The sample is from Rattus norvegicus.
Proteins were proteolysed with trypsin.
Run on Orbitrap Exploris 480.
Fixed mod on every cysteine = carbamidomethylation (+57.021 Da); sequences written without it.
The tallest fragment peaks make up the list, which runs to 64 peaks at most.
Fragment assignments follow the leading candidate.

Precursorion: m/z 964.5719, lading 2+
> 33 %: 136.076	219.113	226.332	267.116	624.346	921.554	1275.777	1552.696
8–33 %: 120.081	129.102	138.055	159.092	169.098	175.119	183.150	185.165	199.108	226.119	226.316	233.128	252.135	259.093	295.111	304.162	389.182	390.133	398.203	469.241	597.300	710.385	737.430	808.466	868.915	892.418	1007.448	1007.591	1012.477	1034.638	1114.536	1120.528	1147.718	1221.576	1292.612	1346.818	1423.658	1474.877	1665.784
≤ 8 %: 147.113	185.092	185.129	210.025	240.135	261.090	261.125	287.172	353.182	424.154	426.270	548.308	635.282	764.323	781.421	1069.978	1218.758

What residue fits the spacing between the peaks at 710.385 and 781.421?
For a gap of 71.036, the match is alanine (A), with residue mass 71.037.

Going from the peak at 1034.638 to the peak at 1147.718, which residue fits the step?
For a gap of 113.080, the match is leucine or isoleucine (L/I), with residue mass 113.084.

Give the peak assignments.
624.346  y6
1275.777  y13
921.554  y9
1034.638  y10
808.466  y8
1346.818  y14
737.430  y7
1147.718  y11
175.119  y1
398.203  int PTAQ
1474.877  y15
710.385  b8
1007.591  b11
469.241  int PTAQA
1218.758  y12
781.421  b9
185.129  b2
353.182  int PPAS

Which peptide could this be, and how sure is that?
ALPTAQAGALLLALPPASPR (confidence 99%)
Looks chimeric with: YMEEMADTADAIEMATLDKEMAEER (3+, m/z 965.08): b2 295.111, y2 304.162, b3 424.154, y5 635.282, y6 764.323, y7 892.418, y8 1007.448, y9 1120.528, y10 1221.576, y11 1292.612, y12 1423.658, y13 1552.696, y14 1665.784